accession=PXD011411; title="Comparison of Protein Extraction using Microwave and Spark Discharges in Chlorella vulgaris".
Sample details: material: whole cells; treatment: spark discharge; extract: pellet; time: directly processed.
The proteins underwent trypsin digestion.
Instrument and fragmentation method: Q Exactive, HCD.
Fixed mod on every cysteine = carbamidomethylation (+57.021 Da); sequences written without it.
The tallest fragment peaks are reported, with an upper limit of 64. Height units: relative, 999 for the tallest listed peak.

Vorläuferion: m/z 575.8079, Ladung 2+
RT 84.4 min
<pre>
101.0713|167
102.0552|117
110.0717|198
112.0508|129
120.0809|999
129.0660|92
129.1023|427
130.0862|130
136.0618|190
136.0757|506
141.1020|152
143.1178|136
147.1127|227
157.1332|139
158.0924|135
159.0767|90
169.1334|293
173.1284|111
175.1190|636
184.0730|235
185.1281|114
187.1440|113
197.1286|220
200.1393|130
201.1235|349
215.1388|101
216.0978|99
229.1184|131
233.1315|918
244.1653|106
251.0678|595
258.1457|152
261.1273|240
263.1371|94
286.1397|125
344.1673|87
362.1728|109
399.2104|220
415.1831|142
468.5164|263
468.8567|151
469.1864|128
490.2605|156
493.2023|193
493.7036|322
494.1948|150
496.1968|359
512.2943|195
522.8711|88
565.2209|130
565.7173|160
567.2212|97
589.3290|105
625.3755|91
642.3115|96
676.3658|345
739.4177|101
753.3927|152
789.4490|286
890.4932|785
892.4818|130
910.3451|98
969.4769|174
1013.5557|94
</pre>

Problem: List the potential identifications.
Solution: M[Oxidation]ITLSVLSDR (almost certain)

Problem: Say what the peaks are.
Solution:
233.1315,a2
890.4932,y8
175.1190,y1
676.3658,y6
789.4490,y7
261.1273,b2
197.1286,b2-CH4SO
490.2605,y4
158.0924,y1-NH3
362.1728,b3
589.3290,y5
344.1673,b3-H2O